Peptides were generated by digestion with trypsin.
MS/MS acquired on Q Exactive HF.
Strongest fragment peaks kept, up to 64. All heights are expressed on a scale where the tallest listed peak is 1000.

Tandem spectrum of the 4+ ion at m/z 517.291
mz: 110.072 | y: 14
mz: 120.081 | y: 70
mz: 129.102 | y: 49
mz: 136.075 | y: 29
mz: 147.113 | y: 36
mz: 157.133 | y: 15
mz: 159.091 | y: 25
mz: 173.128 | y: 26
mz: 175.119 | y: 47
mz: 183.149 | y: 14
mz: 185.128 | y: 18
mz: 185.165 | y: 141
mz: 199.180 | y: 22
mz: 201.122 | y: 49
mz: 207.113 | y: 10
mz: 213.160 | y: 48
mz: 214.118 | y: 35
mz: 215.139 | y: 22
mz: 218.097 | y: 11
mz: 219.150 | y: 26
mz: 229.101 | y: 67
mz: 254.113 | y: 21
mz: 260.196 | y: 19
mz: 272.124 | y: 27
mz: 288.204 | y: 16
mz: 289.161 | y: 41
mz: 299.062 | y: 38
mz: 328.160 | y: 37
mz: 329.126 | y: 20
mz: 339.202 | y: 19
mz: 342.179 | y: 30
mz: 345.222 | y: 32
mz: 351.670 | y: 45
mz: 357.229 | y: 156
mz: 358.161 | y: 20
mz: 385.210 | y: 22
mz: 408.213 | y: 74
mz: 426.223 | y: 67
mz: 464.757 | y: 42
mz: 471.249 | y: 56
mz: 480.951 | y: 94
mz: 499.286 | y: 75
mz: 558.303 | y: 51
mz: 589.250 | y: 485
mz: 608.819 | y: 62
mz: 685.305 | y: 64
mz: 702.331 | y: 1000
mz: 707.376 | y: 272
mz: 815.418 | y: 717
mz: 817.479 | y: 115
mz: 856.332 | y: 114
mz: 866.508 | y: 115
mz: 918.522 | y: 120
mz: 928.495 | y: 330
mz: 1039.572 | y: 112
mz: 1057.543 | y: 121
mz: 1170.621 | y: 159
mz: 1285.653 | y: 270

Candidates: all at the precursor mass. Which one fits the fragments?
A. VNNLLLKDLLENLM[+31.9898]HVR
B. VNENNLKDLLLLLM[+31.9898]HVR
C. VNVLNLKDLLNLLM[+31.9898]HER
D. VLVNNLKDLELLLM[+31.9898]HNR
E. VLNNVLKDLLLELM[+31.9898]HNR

Which one? D, VLVNNLKDLELLLM[+31.9898]HNR.

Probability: 0.90
Fragment assignments: 175.119 = y1+, 289.161 = y2+, 426.223 = y3+, 589.250 = y4+, 702.331 = y5+, 351.670 = y5++, 815.418 = y6+, 408.213 = y6++, 928.495 = y7+, 464.757 = y7++, 1057.543 = y8+, 1170.621 = y9+, 1285.653 = y10+, 707.376 = y11++, 213.160 = b2+, 685.305 = y5-NH3+, 185.165 = a2+, 214.118 = internal VN, 328.160 = internal VNN, 342.179 = internal NNL, 358.161 = internal DLE, 110.072 = imm. H